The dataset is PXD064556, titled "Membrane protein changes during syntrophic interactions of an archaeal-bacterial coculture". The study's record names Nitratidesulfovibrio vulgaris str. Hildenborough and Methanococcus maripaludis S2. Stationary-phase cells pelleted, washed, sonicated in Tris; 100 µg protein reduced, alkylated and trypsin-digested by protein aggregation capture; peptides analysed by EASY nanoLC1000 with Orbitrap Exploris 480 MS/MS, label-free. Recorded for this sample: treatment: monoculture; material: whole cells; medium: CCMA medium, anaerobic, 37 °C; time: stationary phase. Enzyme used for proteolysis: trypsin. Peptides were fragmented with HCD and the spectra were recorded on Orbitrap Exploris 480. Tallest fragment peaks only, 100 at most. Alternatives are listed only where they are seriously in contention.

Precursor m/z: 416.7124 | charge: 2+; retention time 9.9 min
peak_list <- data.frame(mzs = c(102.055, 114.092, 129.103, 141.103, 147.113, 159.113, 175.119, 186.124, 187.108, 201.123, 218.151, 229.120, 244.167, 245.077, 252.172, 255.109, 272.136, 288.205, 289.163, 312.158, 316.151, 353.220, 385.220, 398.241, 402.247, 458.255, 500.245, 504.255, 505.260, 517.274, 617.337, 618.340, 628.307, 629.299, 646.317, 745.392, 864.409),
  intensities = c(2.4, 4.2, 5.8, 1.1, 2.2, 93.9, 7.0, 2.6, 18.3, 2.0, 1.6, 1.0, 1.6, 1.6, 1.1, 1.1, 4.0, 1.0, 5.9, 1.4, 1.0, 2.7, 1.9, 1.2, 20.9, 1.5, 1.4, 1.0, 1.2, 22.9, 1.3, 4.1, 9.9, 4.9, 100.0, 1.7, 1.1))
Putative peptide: SVEDINR
ID confidence: confident
Other possibilities: none found
Chemical formula: C33H57N11O14
Calculated mass: 831.4086 Da
Precursor error: +1.9 ppm
Matched intensity: 87%
Cleavages seen: 6 of 6
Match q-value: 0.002
Residues whose order the peaks leave open: none
Fragment matches: 102.055 immonium E; 159.113 a2; 175.119 y1; 187.108 b2; 201.123 int(VE-CO); 229.120 int(VE); 245.077 int(ED); 272.136 y2-NH3; 289.163 y2; 316.151 b3; 385.220 y3-NH3; 402.247 y3; 500.245 y4-NH3; 517.274 y4; 628.307 y5-H2O; 646.317 y5; 745.392 y6